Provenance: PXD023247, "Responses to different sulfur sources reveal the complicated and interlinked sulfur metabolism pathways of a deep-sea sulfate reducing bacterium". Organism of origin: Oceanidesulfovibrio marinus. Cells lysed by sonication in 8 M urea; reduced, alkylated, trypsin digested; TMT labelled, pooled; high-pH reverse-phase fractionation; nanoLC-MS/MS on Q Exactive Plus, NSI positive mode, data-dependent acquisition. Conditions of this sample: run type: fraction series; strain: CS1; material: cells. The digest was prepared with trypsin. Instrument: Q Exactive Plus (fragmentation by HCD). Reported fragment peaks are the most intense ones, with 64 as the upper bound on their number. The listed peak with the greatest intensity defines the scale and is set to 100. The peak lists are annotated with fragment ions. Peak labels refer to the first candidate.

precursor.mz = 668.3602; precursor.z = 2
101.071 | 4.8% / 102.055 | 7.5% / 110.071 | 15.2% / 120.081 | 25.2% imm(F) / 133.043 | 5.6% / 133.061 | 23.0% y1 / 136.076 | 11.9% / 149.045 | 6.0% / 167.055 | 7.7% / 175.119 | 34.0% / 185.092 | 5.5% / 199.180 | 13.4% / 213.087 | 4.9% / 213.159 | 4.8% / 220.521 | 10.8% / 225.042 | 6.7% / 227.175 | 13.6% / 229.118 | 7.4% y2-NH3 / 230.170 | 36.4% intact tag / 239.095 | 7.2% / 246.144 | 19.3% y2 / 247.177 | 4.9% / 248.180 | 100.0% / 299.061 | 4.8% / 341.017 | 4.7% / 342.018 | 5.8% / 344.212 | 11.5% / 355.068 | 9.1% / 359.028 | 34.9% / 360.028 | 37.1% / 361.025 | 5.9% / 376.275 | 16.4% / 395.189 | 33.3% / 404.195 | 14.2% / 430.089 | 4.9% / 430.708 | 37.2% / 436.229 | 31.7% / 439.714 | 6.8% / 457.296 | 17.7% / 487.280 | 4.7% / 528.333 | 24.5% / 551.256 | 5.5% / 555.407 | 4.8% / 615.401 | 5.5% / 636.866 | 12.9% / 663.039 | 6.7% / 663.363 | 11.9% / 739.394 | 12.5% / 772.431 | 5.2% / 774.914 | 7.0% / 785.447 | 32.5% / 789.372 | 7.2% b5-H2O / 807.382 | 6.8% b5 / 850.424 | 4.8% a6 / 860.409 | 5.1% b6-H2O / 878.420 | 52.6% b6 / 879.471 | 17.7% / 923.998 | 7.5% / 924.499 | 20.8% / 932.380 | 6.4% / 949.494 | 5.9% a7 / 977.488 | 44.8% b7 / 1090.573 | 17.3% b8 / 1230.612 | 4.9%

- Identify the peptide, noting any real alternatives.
  [TMT6plex]-FDNNSAVLLN
Certainty: secure

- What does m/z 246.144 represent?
  That peak, m/z 246.144, is y2: the last 2 residues (LN), charge 1+.

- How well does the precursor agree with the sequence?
  The error is +1.9 ppm, given a calculated m/z of 668.3589.

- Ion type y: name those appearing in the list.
  y1 and y2.

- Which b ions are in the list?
  b5, b6, b7 and b8.